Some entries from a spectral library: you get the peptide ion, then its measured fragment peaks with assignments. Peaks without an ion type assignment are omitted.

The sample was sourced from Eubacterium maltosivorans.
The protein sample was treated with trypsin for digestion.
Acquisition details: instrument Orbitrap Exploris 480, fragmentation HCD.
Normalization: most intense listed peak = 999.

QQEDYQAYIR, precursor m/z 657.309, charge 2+
1) 1057.481 406 = y8
2) 928.461 223 = y7
3) 813.420 332 = y6
4) 650.360 356 = y5
5) 648.301 999 = parent-H2O^2
6) 633.339 101 = y5-NH3
7) 522.303 292 = y4
8) 484.170 255 = b4-NH3
9) 483.180 93 = b4-H2O
10) 451.265 199 = y3
11) 288.204 151 = y2
12) 240.098 297 = b2-NH3
13) 239.114 118 = b2-H2O
14) 175.119 120 = y1
Probability correct: 99%

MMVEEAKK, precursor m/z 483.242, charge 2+
1) 834.438 555 = y7
2) 703.397 999 = y6
3) 685.386 36 = y6-H2O
4) 604.329 359 = y5
5) 586.316 74 = y5-H2O
6) 489.200 33 = int MVEE
7) 475.287 128 = y4
8) 457.277 32 = y4-H2O
9) 429.197 84 = int VEEA
10) 417.723 69 = y7^2
11) 362.156 32 = b3
12) 358.161 72 = int VEE
13) 352.203 42 = y6^2
14) 346.244 108 = y3
15) 330.128 46 = int EEA
16) 329.180 27 = int EAK
17) 275.207 104 = y2
18) 263.088 334 = b2
19) 259.093 19 = int EE
20) 257.197 23 = y2-H2O
21) 235.093 621 = a2
22) 231.116 25 = int MV
23) 229.119 57 = int VE
24) 203.121 51 = int MV-CO
25) 200.139 88 = int AK
26) 147.113 82 = y1
27) 130.086 37 = y1-NH3
28) 129.102 201 = y1-H2O
29) 104.053 510 = immonium M
Probability correct: 99%